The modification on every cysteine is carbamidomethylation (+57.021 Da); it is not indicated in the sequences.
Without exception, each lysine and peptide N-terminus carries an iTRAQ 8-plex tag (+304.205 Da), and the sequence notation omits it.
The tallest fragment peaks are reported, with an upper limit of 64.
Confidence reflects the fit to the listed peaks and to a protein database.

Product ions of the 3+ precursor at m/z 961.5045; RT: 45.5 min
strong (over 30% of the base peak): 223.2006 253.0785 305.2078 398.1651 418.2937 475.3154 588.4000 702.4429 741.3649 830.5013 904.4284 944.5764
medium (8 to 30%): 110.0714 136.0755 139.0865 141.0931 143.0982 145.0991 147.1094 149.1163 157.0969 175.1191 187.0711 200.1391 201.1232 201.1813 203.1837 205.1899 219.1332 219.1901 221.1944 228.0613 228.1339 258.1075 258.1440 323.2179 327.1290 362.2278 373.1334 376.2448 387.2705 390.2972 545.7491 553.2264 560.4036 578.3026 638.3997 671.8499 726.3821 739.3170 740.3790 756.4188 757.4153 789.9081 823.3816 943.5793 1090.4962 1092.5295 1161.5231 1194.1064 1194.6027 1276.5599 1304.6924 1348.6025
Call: AAGTDHVTVADHVLVANVASFEAAGR, 55% or another sequence or form, 45%
Observed mass: 2881.492 Da
What each peak is: 110.0714 [immonium H], 175.1191 [y1], 376.2448 [b1], 671.8499 [b11²⁺], 740.3790 [b12²⁺], 789.9081 [b13²⁺], 1092.5295 [y11], 1304.6924 [y13]

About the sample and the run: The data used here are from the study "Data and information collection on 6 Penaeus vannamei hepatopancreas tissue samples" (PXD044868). Material from Penaeus vannamei was analysed. Sample details: material: hepatopancreas; treatment: white spot syndrome virus infection; time: 12 h post infection. Cleavage enzyme: trypsin. For these measurements the instrument was Q Exactive HF.